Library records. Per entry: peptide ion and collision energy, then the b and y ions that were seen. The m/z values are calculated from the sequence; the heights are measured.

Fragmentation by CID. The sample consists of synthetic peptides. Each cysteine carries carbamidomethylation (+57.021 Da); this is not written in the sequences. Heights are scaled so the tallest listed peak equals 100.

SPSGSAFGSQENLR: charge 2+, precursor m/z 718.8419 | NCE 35
    272.124; 2 (b(3))
    288.203; 3 (y(2))
    329.146; 3 (b(4))
    402.246; 9 (y(3))
    416.178; 5 (b(5))
    475.738; 2 (y(8)(2+))
    487.215; 10 (b(6))
    511.257; 1 (y(9)(2+))
    531.289; 13 (y(4))
    583.283; 2 (y(11)(2+))
    626.799; 9 (y(12)(2+))
    634.283; 14 (b(7))
    659.347; 13 (y(5))
    675.326; 19 (y(13)(2+))
    691.305; 5 (b(8))
    746.379; 24 (y(6))
    778.337; 2 (b(9))
    803.401; 100 (y(7))
    906.395; 3 (b(10))
    950.469; 74 (y(8))
    1021.506; 29 (y(9))
    1035.438; 3 (b(11))
    1108.538; 11 (y(10))
    1149.481; 2 (b(12))
    1165.560; 17 (y(11))
    1252.592; 12 (y(12))
    1262.565; 3 (b(13))

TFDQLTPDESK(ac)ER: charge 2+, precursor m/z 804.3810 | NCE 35
    364.150; 2 (b(3))
    474.267; 3 (y(3))
    492.209; 3 (b(4))
    558.780; 1 (y(9)(2+))
    561.299; 5 (y(4))
    605.293; 14 (b(5))
    622.810; 1 (y(10)(2+))
    652.804; 3 (b(11)(2+))
    680.323; 5 (y(11)(2+))
    690.342; 3 (y(5))
    706.341; 26 (b(6))
    902.421; 100 (y(7))
    1003.469; 53 (y(8))
    1047.463; 2 (b(9))
    1116.553; 10 (y(9))
    1134.495; 1 (b(10))
    1244.612; 1 (y(10))
    1359.639; 2 (y(11))
    1433.643; 1 (b(12))

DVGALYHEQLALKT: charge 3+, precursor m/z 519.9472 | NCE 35
    215.103; 11 (b(2))
    272.124; 1 (b(3))
    343.161; 2 (b(4))
    432.282; 1 (y(4))
    443.209; 3 (b(8)(2+))
    456.245; 4 (b(5))
    470.267; 2 (y(8)(2+))
    551.798; 10 (y(9)(2+))
    563.780; 1 (b(10)(2+))
    599.299; 2 (b(11)(2+))
    608.340; 7 (y(10)(2+))
    643.859; 3 (y(11)(2+))
    655.841; 2 (b(12)(2+))
    672.370; 94 (y(12)(2+))
    673.424; 100 (y(6))
    719.888; 7 (b(13)(2+))

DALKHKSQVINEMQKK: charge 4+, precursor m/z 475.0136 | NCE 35
    187.071; 94 (b(2))
    214.629; 62 (b(4)(2+))
    267.657; 19 (y(4)(2+))
    347.206; 44 (b(6)(2+))
    373.206; 19 (y(9)(3+))
    374.221; 6 (b(10)(3+))
    389.200; 12 (y(6)(2+))
    390.722; 19 (b(7)(2+))
    403.266; 38 (y(3))
    412.235; 12 (b(11)(3+))
    428.250; 31 (b(4))
    444.915; 25 (y(11)(3+))
    445.742; 50 (y(7)(2+))
    454.751; 25 (b(8)(2+))
    455.249; 31 (b(12)(3+))
    490.601; 56 (y(12)(3+))
    495.276; 19 (y(8)(2+))
    504.285; 31 (b(9)(2+))
    533.300; 31 (y(13)(3+))
    534.307; 38 (y(4))
    559.305; 38 (y(9)(2+))
    560.827; 25 (b(10)(2+))
    565.309; 25 (b(5))
    570.994; 62 (y(14)(3+))
    584.314; 19 (b(15)(3+))
    594.673; 25 (y(15)(3+))
    602.821; 100 (y(10)(2+))
    617.849; 25 (b(11)(2+))
    663.349; 6 (y(5))
    666.869; 12 (y(11)(2+))
    682.370; 75 (b(12)(2+))
    735.398; 31 (y(12)(2+))
    777.392; 19 (y(6))
    811.920; 6 (b(14)(2+))

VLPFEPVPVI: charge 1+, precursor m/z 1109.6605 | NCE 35
    328.223; 6 (y(3))
    524.344; 31 (y(5))
    586.324; 11 (b(5))
    653.387; 4 (y(6))
    683.376; 4 (b(6))
    782.445; 87 (b(7))
    879.497; 6 (b(8))
    897.508; 100 (y(8))
    978.566; 39 (b(9))
    1010.592; 1 (y(9))

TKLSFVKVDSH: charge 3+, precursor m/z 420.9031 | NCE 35
    156.077; 7 (y(1))
    215.637; 2 (b(4)(2+))
    229.106; 2 (y(4)(2+))
    230.150; 11 (b(2))
    243.109; 28 (y(2))
    289.171; 3 (b(5)(2+))
    293.153; 9 (y(5)(2+))
    338.705; 4 (b(6)(2+))
    342.687; 23 (y(6)(2+))
    343.234; 12 (b(3))
    358.136; 7 (y(3))
    402.753; 30 (b(7)(2+))
    430.266; 5 (b(4))
    452.287; 5 (b(8)(2+))
    457.204; 38 (y(4))
    459.738; 22 (y(8)(2+))
    509.800; 36 (b(9)(2+))
    516.280; 100 (y(9)(2+))
    553.316; 11 (b(10)(2+))
    577.334; 8 (b(5))
    580.327; 16 (y(10)(2+))
    585.299; 36 (y(5))
    676.403; 12 (b(6))
    684.367; 5 (y(6))
    831.436; 2 (y(7))

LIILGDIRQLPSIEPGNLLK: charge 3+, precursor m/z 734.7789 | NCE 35
    227.175; 8 (b(2))
    321.203; 1 (y(6)(2+))
    340.259; 14 (b(3))
    442.266; 1 (y(8)(2+))
    453.344; 9 (b(4))
    510.365; 2 (b(5))
    511.821; 27 (b(9)(2+))
    534.308; 64 (y(10)(2+))
    568.364; 22 (b(10)(2+))
    590.850; 3 (y(11)(2+))
    616.890; 2 (b(11)(2+))
    625.392; 3 (b(6))
    641.398; 28 (y(6))
    654.880; 3 (y(12)(2+))
    716.948; 7 (b(13)(2+))
    770.441; 13 (y(7))
    781.469; 18 (b(14)(2+))
    789.472; 14 (y(14)(2+))
    829.996; 2 (b(15)(2+))
    846.986; 11 (y(15)(2+))
    858.506; 2 (b(16)(2+))
    875.497; 94 (y(16)(2+))
    883.525; 5 (y(8))
    894.577; 3 (b(8))
    915.528; 1 (b(17)(2+))
    932.039; 54 (y(17)(2+))
    970.557; 7 (y(9))
    972.070; 4 (b(18)(2+))
    988.581; 100 (y(18)(2+))
    1022.636; 16 (b(9))
    1028.612; 3 (b(19)(2+))
    1045.123; 2 (y(19)(2+))
    1067.609; 66 (y(10))
    1135.720; 28 (b(10))

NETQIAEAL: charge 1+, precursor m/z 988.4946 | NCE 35
    345.140; 2 (b(3))
    473.199; 5 (b(4))
    516.303; 4 (y(5))
    586.283; 25 (b(5))
    644.361; 4 (y(6))
    657.320; 17 (b(6))
    745.409; 5 (y(7))
    786.363; 55 (b(7))
    857.400; 100 (b(8))

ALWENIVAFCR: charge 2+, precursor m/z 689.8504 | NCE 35
    326.665; 1 (y(5)(2+))
    335.150; 30 (y(2))
    371.208; 5 (b(3))
    482.218; 57 (y(3))
    500.250; 8 (b(4))
    553.255; 100 (y(4))
    597.790; 75 (y(9)(2+))
    614.293; 7 (b(5))
    652.324; 87 (y(5))
    654.332; 3 (y(10)(2+))
    727.377; 42 (b(6))
    765.408; 15 (y(6))
    826.446; 41 (b(7))
    879.451; 27 (y(7))
    897.483; 37 (b(8))
    1008.493; 15 (y(8))
    1044.551; 30 (b(9))
    1194.572; 7 (y(9))
    1204.582; 9 (b(10))

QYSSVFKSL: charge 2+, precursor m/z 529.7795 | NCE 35
    219.134; 24 (y(2))
    247.652; 11 (y(4)(2+))
    292.129; 13 (b(2))
    347.229; 37 (y(3))
    379.161; 3 (b(3))
    384.219; 5 (y(7)(2+))
    420.716; 4 (b(7)(2+))
    464.232; 17 (b(8)(2+))
    465.750; 1 (y(8)(2+))
    466.193; 1 (b(4))
    494.297; 100 (y(4))
    565.262; 4 (b(5))
    593.366; 22 (y(5))
    680.398; 17 (y(6))
    712.330; 4 (b(6))
    767.430; 39 (y(7))
    840.425; 11 (b(7))
    927.457; 2 (b(8))
    930.493; 2 (y(8))